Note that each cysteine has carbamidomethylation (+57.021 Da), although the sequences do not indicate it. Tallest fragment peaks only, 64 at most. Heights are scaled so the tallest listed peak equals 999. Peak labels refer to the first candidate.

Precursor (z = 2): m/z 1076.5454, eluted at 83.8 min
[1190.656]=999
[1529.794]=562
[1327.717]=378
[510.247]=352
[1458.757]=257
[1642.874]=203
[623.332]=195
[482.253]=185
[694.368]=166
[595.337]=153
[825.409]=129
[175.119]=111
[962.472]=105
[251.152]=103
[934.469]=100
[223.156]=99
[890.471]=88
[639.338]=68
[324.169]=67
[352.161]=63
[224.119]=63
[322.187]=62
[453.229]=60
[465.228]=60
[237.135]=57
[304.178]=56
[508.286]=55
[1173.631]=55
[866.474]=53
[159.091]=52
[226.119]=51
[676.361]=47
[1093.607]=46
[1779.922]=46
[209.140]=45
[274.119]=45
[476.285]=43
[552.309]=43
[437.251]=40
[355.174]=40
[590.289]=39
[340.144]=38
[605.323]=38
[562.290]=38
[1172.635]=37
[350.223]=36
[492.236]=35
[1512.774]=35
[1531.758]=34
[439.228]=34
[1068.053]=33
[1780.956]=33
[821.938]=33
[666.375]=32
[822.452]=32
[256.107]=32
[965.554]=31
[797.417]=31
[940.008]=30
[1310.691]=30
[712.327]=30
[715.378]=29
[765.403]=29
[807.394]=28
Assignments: 159.091 (imm W) | 175.119 (y1) | 209.140 (internal VH-CO) | 223.156 (internal HI-CO) | 226.119 (internal PQ) | 237.135 (internal VH) | 251.152 (internal HI) | 256.107 (b2-H2O) | 274.119 (b2) | 322.187 (internal HIA) | 324.169 (internal SVH) | 340.144 (internal AMH) | 350.223 (internal VHI) | 355.174 (b3-H2O) | 437.251 (internal SVHI) | 439.228 (internal PQVN) | 453.229 (internal HIAM) | 476.285 (y4) | 482.253 (a4) | 492.236 (b4-H2O) | 510.247 (b4) | 595.337 (a5) | 605.323 (b5-H2O) | 623.332 (b5) | 666.375 (a6) | 676.361 (b6-H2O) | 694.368 (b6) | 715.378 (internal PQVNIY) | 765.403 (y13(2+)) | 797.417 (a7) | 807.394 (b7-H2O) | 821.938 (y14(2+)) | 825.409 (b7) | 866.474 (y7) | 890.471 (y15(2+)) | 934.469 (a8) | 940.008 (y16(2+)) | 962.472 (b8) | 965.554 (y8) | 1068.053 (precursor-NH3(2+)) | 1093.607 (y9) | 1172.635 (y10-H2O) | 1173.631 (y10-NH3) | 1190.656 (y10) | 1310.691 (y11-NH3) | 1327.717 (y11) | 1458.757 (y12) | 1512.774 (y13-NH3) | 1529.794 (y13) | 1642.874 (y14) | 1779.922 (y15)
Peptide: WSVHIAMHPQVNIYSLTR 0.98
Molecular formula: C98H150N28O25S
Calculated monoisotopic mass: 2151.1048 Da
Mass error: -13.2 ppm
Matched intensity: 90%
Bonds covered: 12 of 17
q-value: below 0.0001
From protein: Fascin (FSCN1, A0ABI7WIB7)
Residues: 132-149
Organism: Felis catus
Neutral mass: 2151.076 Da
Stretches of unproven order: W1-S2, N12-Y14, S15-T17

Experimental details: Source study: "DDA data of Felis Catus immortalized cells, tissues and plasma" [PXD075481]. The sample comes from Felis catus. Cleavage enzyme: trypsin. Acquisition: HCD on Q Exactive HF.